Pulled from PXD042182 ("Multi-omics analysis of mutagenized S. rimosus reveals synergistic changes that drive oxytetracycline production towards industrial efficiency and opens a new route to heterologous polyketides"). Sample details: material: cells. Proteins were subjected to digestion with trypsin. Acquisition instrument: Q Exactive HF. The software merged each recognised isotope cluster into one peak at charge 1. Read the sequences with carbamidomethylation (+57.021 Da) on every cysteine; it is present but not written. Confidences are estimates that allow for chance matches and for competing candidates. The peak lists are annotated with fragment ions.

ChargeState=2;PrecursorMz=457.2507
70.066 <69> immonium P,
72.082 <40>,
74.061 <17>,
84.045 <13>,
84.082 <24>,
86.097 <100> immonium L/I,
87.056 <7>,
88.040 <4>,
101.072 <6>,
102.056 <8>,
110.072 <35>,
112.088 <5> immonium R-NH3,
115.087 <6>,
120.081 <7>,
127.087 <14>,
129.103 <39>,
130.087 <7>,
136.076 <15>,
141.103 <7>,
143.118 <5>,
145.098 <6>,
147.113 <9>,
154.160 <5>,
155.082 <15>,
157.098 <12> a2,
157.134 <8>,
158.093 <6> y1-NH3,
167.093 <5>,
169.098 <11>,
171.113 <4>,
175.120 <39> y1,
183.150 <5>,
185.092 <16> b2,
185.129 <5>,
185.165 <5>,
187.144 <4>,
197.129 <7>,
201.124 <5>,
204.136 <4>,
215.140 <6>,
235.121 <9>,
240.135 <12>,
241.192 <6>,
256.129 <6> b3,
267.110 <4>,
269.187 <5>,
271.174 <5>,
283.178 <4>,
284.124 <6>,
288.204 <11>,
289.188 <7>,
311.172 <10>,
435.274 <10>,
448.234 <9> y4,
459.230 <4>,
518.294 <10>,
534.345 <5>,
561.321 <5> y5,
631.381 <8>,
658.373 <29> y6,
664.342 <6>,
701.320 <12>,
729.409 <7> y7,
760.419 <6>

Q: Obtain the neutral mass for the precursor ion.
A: It is 912.487 Da, since (m/z − 1.00728) × 2 gives that value.

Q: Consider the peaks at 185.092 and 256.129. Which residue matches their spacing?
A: The difference is 71.037, which corresponds to alanine (A), residue mass 71.037.

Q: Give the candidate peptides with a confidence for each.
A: SPAPLAAMR
Probability: 99%

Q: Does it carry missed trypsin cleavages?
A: No missed cleavages.

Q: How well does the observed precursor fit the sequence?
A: That is an error of +1.9 ppm, since the calculated m/z is 457.2498.